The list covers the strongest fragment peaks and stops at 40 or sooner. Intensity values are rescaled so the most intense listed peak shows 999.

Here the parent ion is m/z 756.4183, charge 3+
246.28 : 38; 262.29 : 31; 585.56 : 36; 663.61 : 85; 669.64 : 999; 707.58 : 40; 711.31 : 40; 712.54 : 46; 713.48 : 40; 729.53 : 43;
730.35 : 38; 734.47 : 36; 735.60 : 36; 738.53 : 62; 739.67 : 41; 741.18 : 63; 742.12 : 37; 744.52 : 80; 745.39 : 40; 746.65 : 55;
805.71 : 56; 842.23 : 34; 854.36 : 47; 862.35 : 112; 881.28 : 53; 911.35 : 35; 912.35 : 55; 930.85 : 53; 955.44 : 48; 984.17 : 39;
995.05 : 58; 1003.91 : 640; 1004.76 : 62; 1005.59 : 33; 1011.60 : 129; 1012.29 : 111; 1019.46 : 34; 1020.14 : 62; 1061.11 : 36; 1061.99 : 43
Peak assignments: y2 +VK = 246.28, y14++ = 805.71, y15++ +L = 862.35, y18++ +PSV = 1003.91, y18+++ = 669.64, b2 +FN = 262.29, b15++ = 842.23, b18++ +PIE = 1011.60, y18-H2O+++ = 663.61
Likeliest peptide: FNPSVLKDSALSTH(cam)KPIEVK
Conf.: very low, 25%
Next best: FNPSVLK(cam)DSALSTHKPIEVK (very low, 25%); FNPSVLKD(cam)SALSTHKPIEVK (very low, 20%)
Observed mass: 2266.233 Da

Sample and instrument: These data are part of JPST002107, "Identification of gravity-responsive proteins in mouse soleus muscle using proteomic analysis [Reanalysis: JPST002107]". Derived from Mus musculus. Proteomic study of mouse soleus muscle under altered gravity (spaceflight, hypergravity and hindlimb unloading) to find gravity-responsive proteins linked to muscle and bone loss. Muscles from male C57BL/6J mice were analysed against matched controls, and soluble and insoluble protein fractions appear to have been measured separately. Conditions of this sample: strain: C57BL/6J; material: soleus muscle; treatment: hypergravity. The protease here was trypsin. The instrument was LTQ Orbitrap Elite. Fragments were measured at unit resolution, so match them within 0.5 m/z.